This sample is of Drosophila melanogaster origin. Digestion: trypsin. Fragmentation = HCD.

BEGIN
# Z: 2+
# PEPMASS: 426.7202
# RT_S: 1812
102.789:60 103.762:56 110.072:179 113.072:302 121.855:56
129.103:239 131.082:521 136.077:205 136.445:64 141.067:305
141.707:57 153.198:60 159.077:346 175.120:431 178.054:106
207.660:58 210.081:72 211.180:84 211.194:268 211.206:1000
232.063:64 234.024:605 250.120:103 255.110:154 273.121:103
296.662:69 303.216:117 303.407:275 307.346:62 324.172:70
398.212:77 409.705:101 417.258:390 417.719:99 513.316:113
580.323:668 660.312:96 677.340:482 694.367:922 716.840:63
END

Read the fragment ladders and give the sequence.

Converting the precursor at m/z 426.7202 (2+) to neutral mass gives 851.426 Da.

From a start of water plus a proton (19.018), the y ions read from the C-terminal end:
y1 175.120: +156.102 = R
y2 303.216: +128.096 = K
y3 417.258: +114.042 = N
y4 580.323: +163.065 = Y
y5 694.367: +114.044 = N
Final y -> MH+: 158.07 = a gap that fits A + S, or G + T (order open)

b ions read from the N-terminal end; the starting point is a proton (1.007):
b2 159.077: +158.070 = a gap that fits A + S, or G + T (order open)
b3 273.121: +114.044 = N

Result: {158.070}NYNKR, incomplete where a mass is shown.

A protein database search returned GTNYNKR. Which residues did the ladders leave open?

Gap 158.070 -> GT (158.069)
Calculated mass 851.425 Da; observed 851.426 Da.

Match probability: 99%
Ions assigned: 694.37: y5, 580.32: y4, 131.08: a2, 677.34: y5-17, 175.12: y1, 417.26: y3, 159.08: b2, 141.07: b2-18, 136.08: imm. Y, 255.11: b3-18, 303.22: y2, 273.12: b3, 417.72: precursor-18^2+, 660.31: b6-18, 398.21: y6^2+